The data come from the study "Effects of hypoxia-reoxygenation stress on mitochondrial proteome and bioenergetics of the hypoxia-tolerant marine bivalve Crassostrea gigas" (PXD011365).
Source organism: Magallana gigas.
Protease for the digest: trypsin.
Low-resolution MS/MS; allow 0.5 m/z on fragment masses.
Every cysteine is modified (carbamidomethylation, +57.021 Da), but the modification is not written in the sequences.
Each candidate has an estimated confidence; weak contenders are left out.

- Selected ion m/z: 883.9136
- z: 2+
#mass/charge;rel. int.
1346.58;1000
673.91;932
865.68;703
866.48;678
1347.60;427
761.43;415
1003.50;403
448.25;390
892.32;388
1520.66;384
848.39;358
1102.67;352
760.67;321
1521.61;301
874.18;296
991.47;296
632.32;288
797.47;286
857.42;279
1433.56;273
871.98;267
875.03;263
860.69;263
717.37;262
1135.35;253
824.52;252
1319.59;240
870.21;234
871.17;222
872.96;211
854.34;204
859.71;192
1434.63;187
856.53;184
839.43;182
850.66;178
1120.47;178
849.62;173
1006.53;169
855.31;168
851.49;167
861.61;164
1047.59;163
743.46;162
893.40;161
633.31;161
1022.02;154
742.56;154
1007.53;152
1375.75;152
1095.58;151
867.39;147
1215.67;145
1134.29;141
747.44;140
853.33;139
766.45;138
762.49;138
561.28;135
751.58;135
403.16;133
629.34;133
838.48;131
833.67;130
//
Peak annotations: [(448.25, "y4"), (561.28, "y5 +I"), (632.32, "y6 +A"), (761.43, "y7 +E"), (892.32, "y8 +M"), (991.47, "y9 +V"), (1120.47, "y10 +E"), (1346.58, "y12 +PE"), (673.91, "y12²⁺"), (1433.56, "y13 +S"), (717.37, "y13²⁺"), (1520.66, "y14 +S"), (760.67, "y14²⁺"), (1006.53, "b9"), (1135.35, "b10 +E"), (1319.59, "b12 +AI"), (403.16, "b4-H2O"), (629.34, "b6-H2O"), (857.42, "b8-H2O"), (762.49, "y7 M+1"), (893.40, "y8 M+1"), (1347.60, "y12 M+1"), (1521.61, "y14 M+1")]
Best candidate: FVSSPEEVMEAIDEGK 99%
Formula: C76H119N17O29S | Theoretical neutral mass: 1765.8080 Da | Precursor error: +2.6 ppm | Order not fixed by the main ion series: F1-V2, P5-E6, D13-K16